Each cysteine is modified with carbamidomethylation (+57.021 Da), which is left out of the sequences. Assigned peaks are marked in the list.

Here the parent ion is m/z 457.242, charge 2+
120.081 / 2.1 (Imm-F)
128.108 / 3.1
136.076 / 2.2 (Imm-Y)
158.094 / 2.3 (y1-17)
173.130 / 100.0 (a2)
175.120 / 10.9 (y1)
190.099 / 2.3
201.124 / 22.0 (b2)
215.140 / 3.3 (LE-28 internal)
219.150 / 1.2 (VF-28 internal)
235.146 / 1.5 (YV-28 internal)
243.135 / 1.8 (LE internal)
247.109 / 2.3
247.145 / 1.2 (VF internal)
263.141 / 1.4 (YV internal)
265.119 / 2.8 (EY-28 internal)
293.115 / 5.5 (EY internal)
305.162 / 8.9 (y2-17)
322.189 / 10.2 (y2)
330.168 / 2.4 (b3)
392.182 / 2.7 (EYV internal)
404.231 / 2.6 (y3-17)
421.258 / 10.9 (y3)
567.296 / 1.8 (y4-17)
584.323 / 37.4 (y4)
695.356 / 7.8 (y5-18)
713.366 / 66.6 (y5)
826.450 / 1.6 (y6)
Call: SLEYVFR
Confidence: high, 99%
Elemental formula: C43H64N10O12
Monoisotopic mass: 912.4705 Da
Bonds covered: 6 of 6
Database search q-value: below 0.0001
Source protein: Kinesin-like protein KIF20B isoform X1 (LOC113499871, A0A7E5W7P1)
Taxon: Trichoplusia ni
Precursor neutral mass: 912.469 Da

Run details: Sample organism: Trichoplusia ni. Sample conditions: strain: High Five cells; material: purified recombinant human UBR4/KCMF1/CALM1 complex with copurified insect proteins; extract: HisTrap affinity and size-exclusion purification. Digested with trypsin. Instrument: Orbitrap Exploris 480 (fragmentation by HCD).